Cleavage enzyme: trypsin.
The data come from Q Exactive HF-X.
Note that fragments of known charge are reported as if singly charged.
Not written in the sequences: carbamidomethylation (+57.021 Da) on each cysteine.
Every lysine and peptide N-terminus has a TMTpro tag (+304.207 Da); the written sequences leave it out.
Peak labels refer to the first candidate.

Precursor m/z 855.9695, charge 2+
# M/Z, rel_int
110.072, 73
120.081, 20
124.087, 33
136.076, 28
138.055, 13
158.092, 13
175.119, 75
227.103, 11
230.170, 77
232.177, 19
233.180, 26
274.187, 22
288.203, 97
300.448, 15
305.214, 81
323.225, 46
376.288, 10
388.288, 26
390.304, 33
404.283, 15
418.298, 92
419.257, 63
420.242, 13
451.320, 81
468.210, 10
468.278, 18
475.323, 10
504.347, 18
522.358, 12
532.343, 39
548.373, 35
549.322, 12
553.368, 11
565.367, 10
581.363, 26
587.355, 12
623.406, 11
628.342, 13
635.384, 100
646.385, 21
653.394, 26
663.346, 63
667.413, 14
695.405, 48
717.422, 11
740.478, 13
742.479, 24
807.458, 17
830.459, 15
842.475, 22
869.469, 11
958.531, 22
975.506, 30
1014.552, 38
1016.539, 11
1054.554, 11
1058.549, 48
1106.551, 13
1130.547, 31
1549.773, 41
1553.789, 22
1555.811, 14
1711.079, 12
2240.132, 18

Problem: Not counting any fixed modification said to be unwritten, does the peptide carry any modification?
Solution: Yes, the peptide bears oxidation on W7.

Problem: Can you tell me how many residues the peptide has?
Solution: 8 residues long.

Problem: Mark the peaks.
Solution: 120.081 imm. F, 136.076 imm. Y, 305.214 whole tag, 419.257 b_1, 451.320 y_1, 504.347 a_2, 532.343 b_2, 635.384 y_2-H2O, 653.394 y_2, 667.413 a_3, 695.405 b_3, 842.475 b_4, 869.469 y_4, 1016.539 y_5, 1058.549 b_6

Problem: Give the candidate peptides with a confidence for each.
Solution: NLYFTDW[+15.9949]K [very likely, 90%]

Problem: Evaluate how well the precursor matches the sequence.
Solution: The computed m/z is 855.9710; the error is therefore -1.7 ppm.

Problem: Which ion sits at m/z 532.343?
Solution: The m/z 532.343 peak is b_2, meaning the first 2 residues (NL), charge 1+.